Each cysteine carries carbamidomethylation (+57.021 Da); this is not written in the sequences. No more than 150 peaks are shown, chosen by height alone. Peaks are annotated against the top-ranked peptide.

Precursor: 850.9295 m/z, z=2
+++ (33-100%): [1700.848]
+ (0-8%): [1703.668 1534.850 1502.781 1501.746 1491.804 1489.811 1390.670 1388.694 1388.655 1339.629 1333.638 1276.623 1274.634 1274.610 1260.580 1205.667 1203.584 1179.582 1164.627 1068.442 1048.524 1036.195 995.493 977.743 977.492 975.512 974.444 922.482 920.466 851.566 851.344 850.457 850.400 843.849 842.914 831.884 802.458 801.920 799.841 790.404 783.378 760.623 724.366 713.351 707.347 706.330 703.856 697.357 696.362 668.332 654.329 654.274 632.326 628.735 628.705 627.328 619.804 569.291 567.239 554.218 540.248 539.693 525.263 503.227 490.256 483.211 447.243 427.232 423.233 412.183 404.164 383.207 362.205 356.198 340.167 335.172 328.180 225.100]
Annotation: 362.205 y4, 490.256 y5 +Q, 706.330 y7 +SE, 920.466 y8 +K[+86.0368], 977.492 y9 +G, 1048.524 y10 +A, 1274.610 y12 +PE, 1388.655 y14 +GG, 1501.746 y15 +I, 427.232 b5, 724.366 b8 +PEA, 995.493 b10 +GK[+86.0368], 1339.629 b13 +SEQ, 707.347 b8-NH3, 696.362 a8, 1700.848 precursor
Best hit: AQIGGPEAGK[+86.0368]SEQSGAK (0.40)
Measured neutral mass: 1699.844 Da

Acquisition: Material from Mus musculus was analysed. Sample details: material: kidney. The protease used was trypsin. The instrument used was timsTOF Pro. Peaks come from MaxQuant's processed lists, in which most multiply charged fragments are given as 1+.